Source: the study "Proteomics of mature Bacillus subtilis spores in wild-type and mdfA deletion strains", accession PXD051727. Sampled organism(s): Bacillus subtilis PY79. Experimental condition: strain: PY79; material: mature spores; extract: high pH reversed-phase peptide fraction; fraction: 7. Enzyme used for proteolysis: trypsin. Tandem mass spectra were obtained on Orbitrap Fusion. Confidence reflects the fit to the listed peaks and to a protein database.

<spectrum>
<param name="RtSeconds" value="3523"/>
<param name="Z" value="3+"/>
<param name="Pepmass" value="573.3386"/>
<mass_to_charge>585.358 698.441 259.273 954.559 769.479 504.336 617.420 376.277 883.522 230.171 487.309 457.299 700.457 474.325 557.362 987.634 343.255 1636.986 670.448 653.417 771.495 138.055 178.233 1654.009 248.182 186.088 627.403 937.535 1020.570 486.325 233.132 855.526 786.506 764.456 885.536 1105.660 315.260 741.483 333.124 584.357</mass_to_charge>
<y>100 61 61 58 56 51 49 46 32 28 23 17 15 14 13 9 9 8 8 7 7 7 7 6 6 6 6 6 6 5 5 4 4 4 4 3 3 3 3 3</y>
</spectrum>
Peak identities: y1 +K[TMT6plex] at 376.277; y2 +Q at 504.336; y3 +L at 617.420; y4 +M[Oxidation] at 764.456; y7 +ANA at 1020.570; b1 +[TMT6plex]-I at 343.255; b2 +N at 457.299; b3 +Q at 585.358; b4 +L at 698.441; b5 +A at 769.479; b6 +N at 883.522; b7 +A at 954.559; y2-18 at 486.325; y2-17 at 487.309; y4-64 at 700.457; y5-64 at 771.495; y6-64 at 885.536; b7-17 at 937.535; a1 at 315.260; a3 at 557.362; a4 at 670.448; a5 at 741.483; a6 at 855.526; int. AN at 186.088; int. NAM[Oxidation] at 333.124; intact tag at 230.171
Suggested sequence: [TMT6plex]-INQLANAM[Oxidation]LQK[TMT6plex]
P(correct): 0.99
Formula: C69[13C]8H134N18[15N]2O21S
Error: -1.3 ppm
Intensity explained: 81%
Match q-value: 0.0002
Species: Bacillus subtilis
Residues the ladder does not order: none